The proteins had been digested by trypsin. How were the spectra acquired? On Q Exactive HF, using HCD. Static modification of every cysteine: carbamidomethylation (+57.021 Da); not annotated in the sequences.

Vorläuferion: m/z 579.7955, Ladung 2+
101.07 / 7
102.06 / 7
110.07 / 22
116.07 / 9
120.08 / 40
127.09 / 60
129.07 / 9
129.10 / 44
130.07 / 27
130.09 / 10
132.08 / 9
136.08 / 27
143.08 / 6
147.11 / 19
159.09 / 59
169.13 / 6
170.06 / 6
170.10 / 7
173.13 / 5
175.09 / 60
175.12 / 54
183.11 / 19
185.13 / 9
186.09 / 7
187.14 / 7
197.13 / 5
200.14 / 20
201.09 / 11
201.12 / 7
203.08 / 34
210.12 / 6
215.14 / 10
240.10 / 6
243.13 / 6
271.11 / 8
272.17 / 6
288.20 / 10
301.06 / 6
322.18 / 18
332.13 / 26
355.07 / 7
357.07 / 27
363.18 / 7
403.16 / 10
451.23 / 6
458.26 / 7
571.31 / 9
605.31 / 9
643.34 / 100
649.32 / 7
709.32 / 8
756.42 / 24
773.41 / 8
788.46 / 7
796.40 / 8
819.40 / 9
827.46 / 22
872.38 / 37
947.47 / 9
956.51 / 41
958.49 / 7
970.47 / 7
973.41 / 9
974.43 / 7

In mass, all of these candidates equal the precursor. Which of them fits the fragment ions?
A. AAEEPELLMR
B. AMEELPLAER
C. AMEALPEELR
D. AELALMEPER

Final answer: C, AMEALPEELR. How many b and y ions does each candidate match? 2 for A, 5 for B, 10 for C and 3 for D.

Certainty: near certain, 99%
What each peak is:
mz,ion
102.06,E immonium
175.09,a2
175.12,y1
203.08,b2
288.20,y2
322.18,y5++
332.13,b3
403.16,b4
643.34,y5
756.42,y6
827.46,y7
956.51,y8